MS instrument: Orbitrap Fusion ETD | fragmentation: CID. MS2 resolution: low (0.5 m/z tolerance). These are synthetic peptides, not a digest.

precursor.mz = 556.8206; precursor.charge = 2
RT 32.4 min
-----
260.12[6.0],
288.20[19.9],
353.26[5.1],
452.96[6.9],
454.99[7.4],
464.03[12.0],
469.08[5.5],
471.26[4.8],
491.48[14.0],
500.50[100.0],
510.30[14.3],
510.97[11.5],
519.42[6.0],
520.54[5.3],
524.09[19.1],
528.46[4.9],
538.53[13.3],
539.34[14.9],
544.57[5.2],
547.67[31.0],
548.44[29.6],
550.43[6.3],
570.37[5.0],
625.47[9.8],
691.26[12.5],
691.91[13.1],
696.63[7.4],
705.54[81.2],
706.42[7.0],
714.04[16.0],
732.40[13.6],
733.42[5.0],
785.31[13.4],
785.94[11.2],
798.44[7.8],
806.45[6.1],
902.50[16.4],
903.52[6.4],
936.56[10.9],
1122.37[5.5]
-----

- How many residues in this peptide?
  Residues: 11.

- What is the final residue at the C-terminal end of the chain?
  Glycine, G.

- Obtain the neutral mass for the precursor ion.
  Using (m/z − 1.00728) × 2, the mass is 1111.627 Da.

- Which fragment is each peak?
  732.40 y7, 902.50 y9, 500.50 y10^2, 936.56 b9, 519.42 b10^2, 288.20 y3-17, 491.48 y10-18^2, 353.26 a4, 547.67 precursor-18^2, 733.42 y7 13C, 903.52 y9 13C

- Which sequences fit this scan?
  IPGLGKELQTG
Confidence: 99%

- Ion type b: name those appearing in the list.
  b9 and b10.

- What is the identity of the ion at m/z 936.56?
  Ion: b9. m/z: 936.56. Corresponds to the first 9 residues (IPGLGKELQ), charge 1+.

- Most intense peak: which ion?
  The peak at m/z 500.50 is y10^2: the last 10 residues (PGLGKELQTG), charge 2+.

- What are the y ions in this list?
  y7, y9 and y10.